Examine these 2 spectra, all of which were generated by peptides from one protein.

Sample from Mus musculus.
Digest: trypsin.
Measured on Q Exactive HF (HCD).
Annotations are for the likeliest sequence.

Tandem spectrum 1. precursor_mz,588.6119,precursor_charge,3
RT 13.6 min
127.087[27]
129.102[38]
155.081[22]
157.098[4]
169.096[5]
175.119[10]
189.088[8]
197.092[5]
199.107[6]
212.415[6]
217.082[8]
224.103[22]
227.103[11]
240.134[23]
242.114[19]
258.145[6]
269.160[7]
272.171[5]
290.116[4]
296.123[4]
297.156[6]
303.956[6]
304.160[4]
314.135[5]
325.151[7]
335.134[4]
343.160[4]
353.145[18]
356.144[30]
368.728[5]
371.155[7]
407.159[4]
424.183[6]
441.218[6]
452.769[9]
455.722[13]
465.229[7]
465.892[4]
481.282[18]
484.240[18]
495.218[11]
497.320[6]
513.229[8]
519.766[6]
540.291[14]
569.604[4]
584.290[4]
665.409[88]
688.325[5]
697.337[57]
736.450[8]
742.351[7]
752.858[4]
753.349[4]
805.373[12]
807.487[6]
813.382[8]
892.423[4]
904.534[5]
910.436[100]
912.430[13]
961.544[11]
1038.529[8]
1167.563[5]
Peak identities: {"175.12": "y1", "304.16": "y2", "441.22": "y3", "540.29": "y4", "742.35": "y6", "813.38": "y7", "910.44": "y8", "455.72": "y8^2", "1038.53": "y9", "519.77": "y9^2", "1167.56": "y10", "584.29": "y10^2", "697.34": "y12^2", "805.37": "y14^2", "569.60": "y15^3", "155.08": "b2", "242.11": "b3", "371.16": "b4", "892.42": "y8-18", "688.33": "y12-18^2", "752.86": "y13-18^2", "753.35": "y13-17^2", "224.10": "b3-18", "353.15": "b4-18", "127.09": "a2", "343.16": "a4", "169.10": "internal-PA", "189.09": "internal-SE-28", "199.11": "internal-EP-28", "217.08": "internal-SE", "227.10": "internal-EP", "240.13": "internal-EK-18", "258.15": "internal-EK", "296.12": "internal-PSE-18", "314.14": "internal-PSE", "356.14": "internal-EPE", "484.24": "internal-PEEK"}
First choice: GPSEPEEKPASDVHER
Estimated probability: 0.99
Other possibilities: -

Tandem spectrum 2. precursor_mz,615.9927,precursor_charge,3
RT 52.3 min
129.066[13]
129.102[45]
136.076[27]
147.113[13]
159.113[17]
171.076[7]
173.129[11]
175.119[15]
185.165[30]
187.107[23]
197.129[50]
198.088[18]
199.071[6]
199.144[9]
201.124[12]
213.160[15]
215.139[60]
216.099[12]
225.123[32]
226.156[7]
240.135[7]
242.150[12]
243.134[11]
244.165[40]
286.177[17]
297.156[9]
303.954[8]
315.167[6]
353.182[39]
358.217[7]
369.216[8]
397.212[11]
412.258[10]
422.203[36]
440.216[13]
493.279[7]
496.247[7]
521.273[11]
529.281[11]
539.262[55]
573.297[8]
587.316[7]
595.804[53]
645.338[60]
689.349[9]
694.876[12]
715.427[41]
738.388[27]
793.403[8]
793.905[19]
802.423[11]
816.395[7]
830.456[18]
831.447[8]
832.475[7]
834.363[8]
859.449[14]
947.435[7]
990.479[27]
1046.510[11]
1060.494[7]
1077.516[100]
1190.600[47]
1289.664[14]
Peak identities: {"147.11": "y1", "244.17": "y2", "412.26": "y4", "715.43": "y6", "358.22": "y6^2", "830.46": "y7", "990.48": "y8", "1077.52": "y9", "539.26": "y9^2", "1190.60": "y10", "595.80": "y10^2", "1289.66": "y11", "645.34": "y11^2", "694.88": "y12^2", "738.39": "y13^2", "802.42": "y14^2", "243.13": "b2", "129.10": "y1-18", "226.16": "y2-18", "1060.49": "y9-17", "793.91": "y14-17^2", "225.12": "b2-18", "353.18": "b3-18", "440.22": "b4-18", "215.14": "a2", "159.11": "internal-SV-28", "173.13": "internal-LS-28", "185.17": "internal-VL-28", "187.11": "internal-SV", "198.09": "internal-QS-18", "199.14": "internal-VV", "201.12": "internal-LS", "213.16": "internal-VL", "216.10": "internal-QS", "242.15": "internal-LQ", "286.18": "internal-SVV", "297.16": "internal-QSV-18", "315.17": "internal-QSV"}
First choice: ELQSVVLSC(+57.02)DFRPAPK
Estimated probability: 0.90
Other possibilities: -

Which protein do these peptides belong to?
Obscurin (Obscn, A2AAJ9).